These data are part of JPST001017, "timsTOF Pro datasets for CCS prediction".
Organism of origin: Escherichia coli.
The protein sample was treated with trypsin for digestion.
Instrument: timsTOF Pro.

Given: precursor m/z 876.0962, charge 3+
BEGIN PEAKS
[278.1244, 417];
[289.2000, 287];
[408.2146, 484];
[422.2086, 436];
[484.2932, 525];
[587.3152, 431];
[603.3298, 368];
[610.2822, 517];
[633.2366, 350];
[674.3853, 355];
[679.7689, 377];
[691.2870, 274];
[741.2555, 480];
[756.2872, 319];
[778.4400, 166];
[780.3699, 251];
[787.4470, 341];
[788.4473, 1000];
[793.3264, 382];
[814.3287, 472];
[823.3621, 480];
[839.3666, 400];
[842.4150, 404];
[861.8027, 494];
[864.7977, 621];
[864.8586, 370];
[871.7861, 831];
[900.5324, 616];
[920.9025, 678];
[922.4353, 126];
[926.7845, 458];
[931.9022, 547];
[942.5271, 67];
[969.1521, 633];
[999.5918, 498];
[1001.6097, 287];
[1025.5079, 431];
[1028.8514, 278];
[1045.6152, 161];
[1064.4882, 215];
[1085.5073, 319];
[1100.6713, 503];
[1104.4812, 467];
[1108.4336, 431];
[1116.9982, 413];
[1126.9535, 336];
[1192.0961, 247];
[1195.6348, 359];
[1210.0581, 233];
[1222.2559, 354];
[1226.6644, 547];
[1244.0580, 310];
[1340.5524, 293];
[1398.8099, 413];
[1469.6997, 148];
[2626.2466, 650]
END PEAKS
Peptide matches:
1. DKPSYGM[Oxidation]ATDM[Oxidation]QGNVVLLALDEVK (90%)
Elemental formula: C112H184N28O40S2; Theoretical neutral mass: 2625.2666 Da; Backbone bonds with an ion: 6 of 23; Source protein: Periplasmic chaperone PpiD (ppiD, P0ADY1); Neutral mass: 2625.267 Da; Order not fixed by the main ion series: D1-K2, P3-V15, L20-K24
Fragment assignments:
ion	m/z
y5	603.33
y6	674.39
y7	787.45
y8	900.53
y9	999.59
y22++	1192.10
b15++	814.33
b14-NH3++	756.29
precursor	2626.25